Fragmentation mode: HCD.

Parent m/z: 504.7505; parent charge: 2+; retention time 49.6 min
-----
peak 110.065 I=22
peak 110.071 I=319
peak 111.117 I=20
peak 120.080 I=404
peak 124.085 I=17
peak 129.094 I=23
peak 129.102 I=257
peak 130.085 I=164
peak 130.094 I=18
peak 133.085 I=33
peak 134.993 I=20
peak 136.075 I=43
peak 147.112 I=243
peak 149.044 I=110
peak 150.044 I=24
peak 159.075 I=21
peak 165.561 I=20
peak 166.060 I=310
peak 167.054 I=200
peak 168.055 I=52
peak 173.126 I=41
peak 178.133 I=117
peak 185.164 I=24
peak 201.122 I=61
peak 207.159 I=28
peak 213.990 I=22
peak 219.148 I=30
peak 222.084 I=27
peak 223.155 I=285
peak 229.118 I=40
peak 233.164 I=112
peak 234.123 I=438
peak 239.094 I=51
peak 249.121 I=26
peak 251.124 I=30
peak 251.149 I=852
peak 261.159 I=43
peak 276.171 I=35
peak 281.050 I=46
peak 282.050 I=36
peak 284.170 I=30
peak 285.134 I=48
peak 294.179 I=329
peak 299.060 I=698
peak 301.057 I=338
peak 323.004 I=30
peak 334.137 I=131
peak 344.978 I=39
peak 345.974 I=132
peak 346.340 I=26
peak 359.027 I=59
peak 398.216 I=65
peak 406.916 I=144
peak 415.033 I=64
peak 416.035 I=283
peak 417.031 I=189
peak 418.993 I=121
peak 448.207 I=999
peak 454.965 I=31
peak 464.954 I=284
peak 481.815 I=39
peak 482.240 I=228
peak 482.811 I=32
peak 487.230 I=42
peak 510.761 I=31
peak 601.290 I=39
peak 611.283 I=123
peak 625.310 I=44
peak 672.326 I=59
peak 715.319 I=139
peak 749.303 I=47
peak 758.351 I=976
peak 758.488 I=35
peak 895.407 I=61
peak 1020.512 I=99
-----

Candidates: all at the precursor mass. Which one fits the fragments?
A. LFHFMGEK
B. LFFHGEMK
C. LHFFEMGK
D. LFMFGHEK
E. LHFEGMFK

Answer: E
The matched b and y ions number 6 for A, 4 for B, 7 for C, 4 for D and 10 for E.

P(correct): 99%
Peak labels:
110.071	immonium H
120.080	immonium F
129.102	y1-H2O+
130.085	y1-NH3+
147.112	y1+
223.155	a2+
251.149	b2+
276.171	y2-H2O+
285.134	internal HF
294.179	y2+
334.137	internal FEG
398.216	b3+
448.207	y7++
482.240	y4+
611.283	y5+
715.319	b6+
758.351	y6+
895.407	y7+